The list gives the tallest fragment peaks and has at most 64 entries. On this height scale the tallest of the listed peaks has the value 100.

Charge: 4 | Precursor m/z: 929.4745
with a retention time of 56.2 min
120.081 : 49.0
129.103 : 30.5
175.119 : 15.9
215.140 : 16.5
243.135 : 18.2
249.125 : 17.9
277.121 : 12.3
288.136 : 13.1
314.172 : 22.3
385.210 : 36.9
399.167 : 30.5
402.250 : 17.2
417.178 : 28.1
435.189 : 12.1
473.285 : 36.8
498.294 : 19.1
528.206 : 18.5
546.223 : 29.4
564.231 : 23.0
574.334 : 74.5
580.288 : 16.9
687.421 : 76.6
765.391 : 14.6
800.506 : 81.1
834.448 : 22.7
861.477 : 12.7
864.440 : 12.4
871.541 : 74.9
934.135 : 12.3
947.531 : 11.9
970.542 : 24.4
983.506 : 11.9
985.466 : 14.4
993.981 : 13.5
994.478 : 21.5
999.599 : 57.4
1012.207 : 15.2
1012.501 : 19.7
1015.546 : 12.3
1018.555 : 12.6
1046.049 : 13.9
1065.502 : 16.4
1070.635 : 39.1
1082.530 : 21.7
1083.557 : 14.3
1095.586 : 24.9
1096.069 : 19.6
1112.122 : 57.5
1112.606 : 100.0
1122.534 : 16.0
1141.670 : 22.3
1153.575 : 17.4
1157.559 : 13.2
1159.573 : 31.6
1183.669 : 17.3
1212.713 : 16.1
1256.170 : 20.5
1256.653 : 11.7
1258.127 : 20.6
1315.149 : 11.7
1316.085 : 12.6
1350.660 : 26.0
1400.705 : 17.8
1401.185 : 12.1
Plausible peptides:
  IEAAILASFVADSLALGAHWEYDQQHILQEYGR [very likely, 90%]
Modifications: none | Molecular formula: C169H252N44O51 | Theoretical neutral mass: 3713.8478 Da | Share of listed intensity explained: 14% | Bonds covered: 8 of 32 | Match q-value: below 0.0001 | Protein: ADP-ribosylglycohydrolase family protein (DVU_3282, Q725Z2) | Organism: Nitratidesulfovibrio vulgaris | Observed mass: 3713.869 Da | Order not shown by the fragments: I1-E2, L6-L14, A15-L16, G17-I27, L28-G32
Labelled peaks:
120.081 : 49.0 immonium F
129.103 : 30.5 none
175.119 : 15.9 y1+
215.140 : 16.5 a2+
243.135 : 18.2 b2+
249.125 : 17.9 none
277.121 : 12.3 none
288.136 : 13.1 none
314.172 : 22.3 b3+
385.210 : 36.9 b4+
399.167 : 30.5 none
402.250 : 17.2 none
417.178 : 28.1 none
435.189 : 12.1 none
473.285 : 36.8 none
498.294 : 19.1 b5+
528.206 : 18.5 none
546.223 : 29.4 none
564.231 : 23.0 none
574.334 : 74.5 none
580.288 : 16.9 none
687.421 : 76.6 none
765.391 : 14.6 y6+
800.506 : 81.1 none
834.448 : 22.7 none
861.477 : 12.7 none
864.440 : 12.4 none
871.541 : 74.9 none
934.135 : 12.3 none
947.531 : 11.9 none
970.542 : 24.4 none
983.506 : 11.9 none
985.466 : 14.4 none
993.981 : 13.5 none
994.478 : 21.5 none
999.599 : 57.4 none
1012.207 : 15.2 none
1012.501 : 19.7 none
1015.546 : 12.3 none
1018.555 : 12.6 none
1046.049 : 13.9 none
1065.502 : 16.4 y17++
1070.635 : 39.1 none
1082.530 : 21.7 none
1083.557 : 14.3 none
1095.586 : 24.9 none
1096.069 : 19.6 none
1112.122 : 57.5 none
1112.606 : 100.0 none
1122.534 : 16.0 none
1141.670 : 22.3 none
1153.575 : 17.4 none
1157.559 : 13.2 y19++
1159.573 : 31.6 none
1183.669 : 17.3 none
1212.713 : 16.1 none
1256.170 : 20.5 none
1256.653 : 11.7 none
1258.127 : 20.6 none
1315.149 : 11.7 none
1316.085 : 12.6 none
1350.660 : 26.0 none
1400.705 : 17.8 none
1401.185 : 12.1 none
Likely co-fragmented peptide: EFGTEPGAFYKEAFAAAQALLTAVQR [z=3] - b2+ 277.121, y3+ 402.250, b4+ 435.189, y4+ 473.285, b5+ 564.231, y5+ 574.334, y6+ 687.421, y7+ 800.506, y8+ 871.541, y9+ 999.599, y10+ 1070.635, y11+ 1141.670, y12+ 1212.713

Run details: Organisms in this study: Nitratidesulfovibrio vulgaris str. Hildenborough and Methanococcus maripaludis S2. For digestion, trypsin was used. Instrument: Orbitrap Exploris 480, HCD.